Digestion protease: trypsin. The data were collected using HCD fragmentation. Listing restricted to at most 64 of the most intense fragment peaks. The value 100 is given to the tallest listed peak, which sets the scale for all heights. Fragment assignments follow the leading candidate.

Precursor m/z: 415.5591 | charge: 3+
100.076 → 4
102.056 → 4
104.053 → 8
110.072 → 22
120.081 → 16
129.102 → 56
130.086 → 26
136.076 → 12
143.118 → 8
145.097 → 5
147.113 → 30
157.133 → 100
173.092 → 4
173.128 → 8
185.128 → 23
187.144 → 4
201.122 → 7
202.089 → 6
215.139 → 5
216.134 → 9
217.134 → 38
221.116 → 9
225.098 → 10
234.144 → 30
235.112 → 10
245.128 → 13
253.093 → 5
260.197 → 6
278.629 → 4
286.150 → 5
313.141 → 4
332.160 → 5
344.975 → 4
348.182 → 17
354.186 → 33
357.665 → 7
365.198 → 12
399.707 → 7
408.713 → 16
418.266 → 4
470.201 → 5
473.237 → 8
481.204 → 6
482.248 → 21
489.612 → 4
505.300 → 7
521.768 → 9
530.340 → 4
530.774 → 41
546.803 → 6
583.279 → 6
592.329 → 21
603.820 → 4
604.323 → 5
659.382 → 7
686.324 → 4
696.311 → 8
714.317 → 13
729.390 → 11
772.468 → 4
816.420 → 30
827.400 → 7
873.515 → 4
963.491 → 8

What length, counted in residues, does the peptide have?
Residue count: 12.

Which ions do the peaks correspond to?
y1 (147.113), y2 (234.144), y4 (418.266), y5 (505.300), y6 (592.329), y7 (729.390), y7^2 (365.198), y8 (816.420), y8^2 (408.713), y9 (963.491), y9^2 (482.248), y10^2 (530.774), y10^3 (354.186), b2 (185.128), b8 (827.400), y1-H2O (129.102), y1-NH3 (130.086), y2-H2O (216.134), y4-NH3^2 (201.122), y8-H2O^2 (399.707), y9-H2O^2 (473.237), y10-H2O^2 (521.768), a2 (157.133), internal-PF-CO (217.134), internal-SH (225.098), internal-PF (245.128), internal-PFS (332.160), imm(H) (110.072), imm(F) (120.081)

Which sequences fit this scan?
ALPFSHSSAISK (99%)